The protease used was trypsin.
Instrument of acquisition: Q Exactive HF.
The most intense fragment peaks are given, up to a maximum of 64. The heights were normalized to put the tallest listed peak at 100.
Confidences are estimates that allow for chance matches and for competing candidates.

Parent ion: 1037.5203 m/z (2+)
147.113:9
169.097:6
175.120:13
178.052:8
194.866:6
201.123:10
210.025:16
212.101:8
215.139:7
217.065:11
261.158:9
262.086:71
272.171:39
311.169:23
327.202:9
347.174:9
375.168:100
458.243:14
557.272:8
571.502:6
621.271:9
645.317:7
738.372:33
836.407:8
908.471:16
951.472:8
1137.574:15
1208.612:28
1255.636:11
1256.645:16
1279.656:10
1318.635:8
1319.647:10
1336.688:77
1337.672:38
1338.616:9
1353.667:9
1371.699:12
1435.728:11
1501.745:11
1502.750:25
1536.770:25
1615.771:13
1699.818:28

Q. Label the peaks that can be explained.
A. y1 147.11, int. TV 201.12, y2 261.16, b2 262.09, b3-CH4SO 311.17, a3 347.17, b3 375.17, b5-H2O 621.27, y6 738.37, y8 908.47, y10 1137.57, y11 1208.61, y12 1279.66, b13-H2O 1318.64, b13-NH3 1319.65, y13 1336.69, y14 1435.73, y15 1536.77

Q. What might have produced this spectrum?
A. M[Oxidation]NIYTVGAATQGLSNYLNK
Certainty: 99%
Other possibilities: none

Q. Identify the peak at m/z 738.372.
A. Peak m/z 738.372 -> y6: the last 6 residues (SNYLNK), charge 1+.

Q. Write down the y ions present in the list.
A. y1, y2, y6, y8, y10, y11, y12, y13, y14 and y15.